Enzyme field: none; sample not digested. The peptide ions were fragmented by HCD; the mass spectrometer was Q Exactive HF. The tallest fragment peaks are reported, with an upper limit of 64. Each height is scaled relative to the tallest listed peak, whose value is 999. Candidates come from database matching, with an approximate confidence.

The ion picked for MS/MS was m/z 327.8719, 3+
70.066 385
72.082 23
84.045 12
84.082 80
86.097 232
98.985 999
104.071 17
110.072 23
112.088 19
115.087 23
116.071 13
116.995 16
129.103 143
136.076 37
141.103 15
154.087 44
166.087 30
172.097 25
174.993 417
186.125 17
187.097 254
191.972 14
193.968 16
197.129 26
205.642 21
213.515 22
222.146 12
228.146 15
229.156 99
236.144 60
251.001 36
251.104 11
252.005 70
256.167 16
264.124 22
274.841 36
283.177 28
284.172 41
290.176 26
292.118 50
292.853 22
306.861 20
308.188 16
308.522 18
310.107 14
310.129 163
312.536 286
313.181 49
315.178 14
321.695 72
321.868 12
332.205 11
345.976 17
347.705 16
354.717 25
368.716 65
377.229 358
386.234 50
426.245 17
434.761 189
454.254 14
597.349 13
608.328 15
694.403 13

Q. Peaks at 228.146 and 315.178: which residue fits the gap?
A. The residue matching the gap of 87.032 is serine (S), residue mass 87.032.

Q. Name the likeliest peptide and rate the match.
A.
* RASRPGKPL (prob. 99%)

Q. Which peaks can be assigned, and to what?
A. 229.156: y2+ +PL | 256.167: y5++ +PGK | 228.146: b2+ +RA | 315.178: b3+ +S | 236.144: b4++ +R | 313.181: b6++ +PG | 377.229: b7++ +K | 454.254: b4-NH3+ | 608.328: b6-NH3+ | 368.716: b7-NH3++ | 321.868: precursor-H2O+++ | 283.177: int. PGK | 70.066: immonium P | 84.082: immonium K-NH3 | 86.097: immonium L/I | 112.088: immonium R-NH3

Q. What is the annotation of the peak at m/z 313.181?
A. The signal at m/z 313.181 is annotated b6++: the first 6 residues (RASRPG), charge 2+.

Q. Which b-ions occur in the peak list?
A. b2, b3, b4, b6 and b7.

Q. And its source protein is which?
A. DNA repair endonuclease XPF (ERCC4, Q92889), residues 595 to 603.

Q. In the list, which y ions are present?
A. y2 and y5.